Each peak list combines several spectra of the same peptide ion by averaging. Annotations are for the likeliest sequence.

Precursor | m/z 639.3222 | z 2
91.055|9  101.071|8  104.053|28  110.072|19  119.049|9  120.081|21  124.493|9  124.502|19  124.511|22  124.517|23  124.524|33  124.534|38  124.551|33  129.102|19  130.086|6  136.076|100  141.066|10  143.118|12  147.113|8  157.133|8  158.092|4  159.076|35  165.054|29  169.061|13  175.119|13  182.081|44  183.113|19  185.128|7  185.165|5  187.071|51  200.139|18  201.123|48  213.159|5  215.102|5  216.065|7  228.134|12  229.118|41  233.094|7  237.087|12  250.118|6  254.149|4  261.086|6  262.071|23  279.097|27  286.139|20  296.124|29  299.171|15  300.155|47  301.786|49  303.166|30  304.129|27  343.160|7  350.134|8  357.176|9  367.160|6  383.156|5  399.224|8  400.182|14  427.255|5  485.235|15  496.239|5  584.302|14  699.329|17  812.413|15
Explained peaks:
mz,ion
101.071,imm Q
136.076,imm Y
159.076,a2
169.061,b2-H2O
182.081,y1
187.071,b2
279.097,y2-NH3
296.124,y2
299.171,int. LGQ
300.155,b3
343.160,int. QVD
350.134,y3-NH3
357.176,b4
367.160,y3
399.224,int. DIVA
400.182,int. GQVD
427.255,int. VDIV
485.235,b5
584.302,b6
699.329,b7
812.413,b8
Interpretation: DALGQVDIVANY 0.99
Modifications: none
Chemical formula: C56H88N14O20
Monoisotopic mass: 1276.6299 Da
Organism: Escherichia coli
Order not fixed by the main ion series: D1-A2

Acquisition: In terms of species, the sample is from Escherichia coli. Fragmentation was carried out by HCD.